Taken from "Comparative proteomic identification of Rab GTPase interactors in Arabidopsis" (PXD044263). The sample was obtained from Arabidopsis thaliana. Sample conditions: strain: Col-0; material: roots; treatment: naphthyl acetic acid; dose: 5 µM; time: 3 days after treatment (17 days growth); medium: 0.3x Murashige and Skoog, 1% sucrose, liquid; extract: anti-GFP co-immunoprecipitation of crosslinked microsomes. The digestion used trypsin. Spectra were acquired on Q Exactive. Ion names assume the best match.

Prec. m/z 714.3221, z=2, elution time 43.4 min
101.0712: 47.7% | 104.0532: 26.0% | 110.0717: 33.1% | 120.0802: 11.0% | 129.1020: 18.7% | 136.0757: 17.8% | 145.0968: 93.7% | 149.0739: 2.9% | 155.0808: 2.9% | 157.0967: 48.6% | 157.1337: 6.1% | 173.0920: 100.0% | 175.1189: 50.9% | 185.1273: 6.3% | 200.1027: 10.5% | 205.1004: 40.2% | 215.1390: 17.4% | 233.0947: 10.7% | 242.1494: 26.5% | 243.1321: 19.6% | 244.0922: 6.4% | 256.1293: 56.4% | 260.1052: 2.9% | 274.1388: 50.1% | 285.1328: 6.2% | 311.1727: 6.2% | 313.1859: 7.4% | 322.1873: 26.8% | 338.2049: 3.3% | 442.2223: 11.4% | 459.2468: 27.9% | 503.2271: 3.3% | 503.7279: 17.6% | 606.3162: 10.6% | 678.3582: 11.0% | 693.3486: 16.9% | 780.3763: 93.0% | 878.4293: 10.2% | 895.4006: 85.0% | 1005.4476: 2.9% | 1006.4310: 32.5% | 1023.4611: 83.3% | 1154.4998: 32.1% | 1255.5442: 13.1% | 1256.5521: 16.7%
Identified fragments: 175.1189 = y1; 322.1873 = y2; 459.2468 = y3; 606.3162 = y4; 693.3486 = y5; 780.3763 = y6; 895.4006 = y7; 1023.4611 = y8; 1154.4998 = y9; 1255.5442 = y10; 173.0920 = b2; 274.1388 = b3; 442.2223 = y3-NH3; 1005.4476 = y8-H2O; 1006.4310 = y8-NH3; 503.2271 = y8-H2O 2+; 503.7279 = y8-NH3 2+; 155.0808 = b2-H2O; 256.1293 = b3-H2O; 145.0968 = a2; 205.1004 = TM-CO internal; 233.0947 = TM internal; 244.0922 = QD internal; 260.1052 = MQ internal; 285.1328 = FH internal; 101.0712 = Imm-Q; 104.0532 = Imm-M; 110.0717 = Imm-H; 120.0802 = Imm-F; 1256.5521 = y10 13C
Interpretation: TATMQDSSFHFR
Estimated confidence: very strong
Mods: none | Monoisotopic mass: 1426.6299 Da | Explained intensity: 83% | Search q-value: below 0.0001